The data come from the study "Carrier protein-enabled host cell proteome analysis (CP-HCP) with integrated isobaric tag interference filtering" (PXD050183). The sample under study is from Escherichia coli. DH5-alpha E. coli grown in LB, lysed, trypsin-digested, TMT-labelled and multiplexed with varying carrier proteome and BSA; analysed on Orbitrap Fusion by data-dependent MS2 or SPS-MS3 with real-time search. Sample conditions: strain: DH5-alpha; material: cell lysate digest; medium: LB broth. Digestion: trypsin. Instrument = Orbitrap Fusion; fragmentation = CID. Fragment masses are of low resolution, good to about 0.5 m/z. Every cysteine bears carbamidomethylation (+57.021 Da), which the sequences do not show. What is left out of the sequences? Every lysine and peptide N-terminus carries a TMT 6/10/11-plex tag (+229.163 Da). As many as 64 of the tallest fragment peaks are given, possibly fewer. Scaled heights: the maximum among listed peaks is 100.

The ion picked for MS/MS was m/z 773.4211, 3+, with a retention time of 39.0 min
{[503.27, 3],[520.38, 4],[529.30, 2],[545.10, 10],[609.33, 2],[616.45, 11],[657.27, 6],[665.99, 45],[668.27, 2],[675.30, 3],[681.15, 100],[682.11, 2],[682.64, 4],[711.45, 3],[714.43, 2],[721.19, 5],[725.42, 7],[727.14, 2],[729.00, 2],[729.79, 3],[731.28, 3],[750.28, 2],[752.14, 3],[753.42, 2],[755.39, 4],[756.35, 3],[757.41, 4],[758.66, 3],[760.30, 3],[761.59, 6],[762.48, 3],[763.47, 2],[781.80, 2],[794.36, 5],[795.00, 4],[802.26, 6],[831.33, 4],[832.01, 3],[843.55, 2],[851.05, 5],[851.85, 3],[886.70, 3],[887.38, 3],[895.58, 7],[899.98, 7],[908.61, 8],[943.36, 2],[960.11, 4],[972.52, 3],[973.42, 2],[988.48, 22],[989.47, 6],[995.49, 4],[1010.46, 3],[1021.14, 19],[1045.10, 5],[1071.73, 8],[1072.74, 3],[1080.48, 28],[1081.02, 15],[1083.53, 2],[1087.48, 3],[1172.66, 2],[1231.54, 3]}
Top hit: GIEGSSLDVPENIVHSGK with a sodium ion in place of a proton (+21.982 Da); the site is not settled
Reliability: 90%
Precursor neutral mass: 2317.241 Da
Labelled peaks:
- 1231.54: y9
- 616.45: y9²⁺
- 665.99: y10²⁺
- 895.58: y15²⁺
- 960.11: y16²⁺
- 529.30: b3
- 760.30: b6
- 988.48: b8
- 1087.48: b9
- 989.47: b8 13C